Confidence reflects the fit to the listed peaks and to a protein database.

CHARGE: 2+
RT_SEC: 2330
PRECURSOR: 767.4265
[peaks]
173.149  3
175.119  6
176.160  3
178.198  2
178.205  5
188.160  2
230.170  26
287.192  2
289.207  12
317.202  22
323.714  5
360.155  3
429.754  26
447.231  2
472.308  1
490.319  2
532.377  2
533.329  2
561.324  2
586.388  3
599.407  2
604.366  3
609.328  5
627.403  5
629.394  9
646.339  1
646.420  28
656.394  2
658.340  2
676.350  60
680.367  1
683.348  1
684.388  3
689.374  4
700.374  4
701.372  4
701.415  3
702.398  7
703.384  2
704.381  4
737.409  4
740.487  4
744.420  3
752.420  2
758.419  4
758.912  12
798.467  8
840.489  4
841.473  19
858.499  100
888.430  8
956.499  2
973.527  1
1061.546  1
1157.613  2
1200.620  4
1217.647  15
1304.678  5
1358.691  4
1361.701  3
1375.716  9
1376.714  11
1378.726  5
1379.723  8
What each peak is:
ion	m/z
y1 +R	175.119
y2 +K(+229.16)	532.377
y3 +N	646.420
y5 +PD	858.499
y5++	429.754
y6 +D	973.527
y8 +PF	1217.647
y8++	609.328
b1 +(+229.16)-S	317.202
b3 +PF	561.324
b4 +D	676.350
b6 +PD	888.430
b8++ +NK(+229.16)	680.367
y3-NH3	629.394
y4-NH3	744.420
y5-H2O	840.489
y5-NH3	841.473
y6-NH3	956.499
y8-NH3	1200.620
b4-H2O	658.340
a1	289.207
a3	533.329
parent-H2O++	758.419
parent-NH3++	758.912
PFD internal	360.155
NK(+229.16) internal	472.308
PDNK(+229.16) internal	684.388
tag ion	230.170
Call: (+229.16)-SPFDPDNK(+229.16)R
Match confidence: almost certain
Formula: C62[13C]8H110N16[15N]2O20
Calculated monoisotopic mass: 1532.8353 Da
Error: +2.1 ppm
Bonds covered: 6 of 8
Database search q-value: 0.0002
From protein: Sarcosine dehydrogenase, mitochondrial (Sardh, Q99LB7)
Position in protein: 906-914
Species: Mus musculus
Observed mass: 1532.838 Da
Order taken from the database: P2-F3, P5-D6

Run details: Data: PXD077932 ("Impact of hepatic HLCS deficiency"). Species sampled: Mus musculus. Experimental condition: run type: fraction series; material: liver; genotype: Hlcs floxed; time: 24 h fasted; tmt mix: eGFP-injected control and iCre-injected Hlcs liver knockout; fraction: 6. Proteolysis was carried out with trypsin. The spectra come from Orbitrap Fusion Lumos, and fragmentation was by HCD.